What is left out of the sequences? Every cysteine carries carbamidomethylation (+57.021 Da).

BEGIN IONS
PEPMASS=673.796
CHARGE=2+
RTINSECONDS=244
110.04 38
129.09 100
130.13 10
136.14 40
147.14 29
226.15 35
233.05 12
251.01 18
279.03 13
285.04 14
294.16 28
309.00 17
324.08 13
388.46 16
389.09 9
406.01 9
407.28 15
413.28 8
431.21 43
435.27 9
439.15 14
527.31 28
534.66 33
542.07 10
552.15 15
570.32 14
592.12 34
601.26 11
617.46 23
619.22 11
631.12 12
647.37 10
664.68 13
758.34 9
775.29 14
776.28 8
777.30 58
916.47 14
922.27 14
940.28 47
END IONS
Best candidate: YDKYCADHFK 0.99
Mods: only the fixed ones
Share of listed intensity explained: 63%
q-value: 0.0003
Precursor neutral mass: 1345.577 Da
Order not shown by the fragments: Y1-D2, A6-D7
Peak labels: 147.14 -> y1, 294.16 -> y2, 431.21 -> y3, 617.46 -> y5, 777.30 -> y6, 940.28 -> y7, 534.66 -> y8^2, 279.03 -> b2, 407.28 -> b3, 570.32 -> b4, 916.47 -> b7, 527.31 -> b8^2, 129.09 -> y1-H2O, 413.28 -> y3-H2O, 552.15 -> b4-H2O, 251.01 -> a2, 389.09 -> b3-H2O or y6^2, 664.68 -> precursor-H2O^2, 110.04 -> Imm-H

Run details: Cell lysates digested, fractionated, analysed by LC-MS/MS on an Orbitrap Fusion Lumos. Peptides were generated by digestion with trypsin. Spectrometer: Orbitrap Fusion Lumos. Fragment masses are of low resolution, good to about 0.5 m/z.